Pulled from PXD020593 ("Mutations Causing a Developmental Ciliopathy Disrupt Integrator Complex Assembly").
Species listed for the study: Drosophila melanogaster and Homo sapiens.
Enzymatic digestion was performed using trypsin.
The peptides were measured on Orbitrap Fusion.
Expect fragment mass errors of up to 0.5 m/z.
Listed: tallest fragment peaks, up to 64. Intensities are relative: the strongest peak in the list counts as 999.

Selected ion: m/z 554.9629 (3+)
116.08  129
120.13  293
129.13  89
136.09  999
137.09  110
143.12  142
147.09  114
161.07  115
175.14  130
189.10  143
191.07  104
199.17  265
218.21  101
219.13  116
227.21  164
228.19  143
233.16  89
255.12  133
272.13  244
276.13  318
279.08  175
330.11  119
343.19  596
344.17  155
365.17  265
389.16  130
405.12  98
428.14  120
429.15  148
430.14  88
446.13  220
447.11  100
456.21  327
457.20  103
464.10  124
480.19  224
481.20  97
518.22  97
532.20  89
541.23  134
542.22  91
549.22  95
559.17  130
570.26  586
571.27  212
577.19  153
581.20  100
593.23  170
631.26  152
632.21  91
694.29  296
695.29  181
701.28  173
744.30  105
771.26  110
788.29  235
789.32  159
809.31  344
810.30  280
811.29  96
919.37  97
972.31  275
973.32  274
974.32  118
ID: LLFQELMSMNIAPR 99%
Monoisotopic mass: 1661.8633 Da | Explained intensity: 32% | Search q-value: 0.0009 | Protein match: DNA-directed RNA polymerase II subunit RPB2 (Polr2B, P08266) | Position in protein: 1159-1172 | Precursor neutral mass: 1661.867 Da
Fragment matches: 343.19 -> y3+, 570.26 -> y5+, 456.21 -> y4+, 120.13 -> imm. F, 199.17 -> a2+, 272.13 -> y2+, 788.29 -> y7+, 571.27 -> y5+ isotope, 701.28 -> y6+, 631.26 -> b5+, 255.12 -> y2-NH3+, 175.14 -> y1+, 744.30 -> b6+, 457.20 -> y4+ isotope, 581.20 -> y10++, 919.37 -> y8+, 549.22 -> prec-H2O+++